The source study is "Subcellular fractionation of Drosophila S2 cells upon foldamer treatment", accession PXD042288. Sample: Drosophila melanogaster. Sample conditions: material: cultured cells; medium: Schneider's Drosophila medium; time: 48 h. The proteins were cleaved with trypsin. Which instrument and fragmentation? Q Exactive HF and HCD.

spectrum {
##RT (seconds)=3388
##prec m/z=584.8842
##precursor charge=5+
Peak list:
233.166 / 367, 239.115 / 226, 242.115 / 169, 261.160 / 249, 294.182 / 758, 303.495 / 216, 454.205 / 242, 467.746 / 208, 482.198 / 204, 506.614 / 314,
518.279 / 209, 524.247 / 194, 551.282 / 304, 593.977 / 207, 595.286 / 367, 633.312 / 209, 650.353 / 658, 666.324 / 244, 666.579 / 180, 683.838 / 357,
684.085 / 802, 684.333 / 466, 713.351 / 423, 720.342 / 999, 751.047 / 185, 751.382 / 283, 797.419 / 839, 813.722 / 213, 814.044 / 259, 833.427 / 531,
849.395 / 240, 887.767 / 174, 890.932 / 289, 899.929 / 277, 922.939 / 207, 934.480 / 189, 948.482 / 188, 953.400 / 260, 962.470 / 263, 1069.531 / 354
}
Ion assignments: 242.115 (b3-18); 294.182 (y2); 467.746 (y7^2); 506.614 (y12^3); 551.282 (y4); 593.977 (y14^3); 650.353 (y5); 713.351 (y18^3); 751.047 (y19^3); 751.382 (y19^3 isotope); 797.419 (y6); 887.767 (y23^3); 934.480 (y7); 1069.531 (y18^2)
Candidate peptides:
1. STAGDTHLGGEDFDNRLVTHFVQEFK - 0.90
Modified residues: none
Molecular formula: C128H190N36O43
Calculated mass: 2919.3787 Da
Precursor mass error: +2.0 ppm
Bonds covered: 10 of 25
Source protein: Heat shock 70 kDa protein cognate 4 (Hsc70-4, P11147)
Protein positions: 221-246
Precursor neutral mass: 2919.385 Da
Order not shown by the fragments: S1-A3, G4-H7, G9-D12, F13-D14, N15-T19, Q23-E24, F25-K26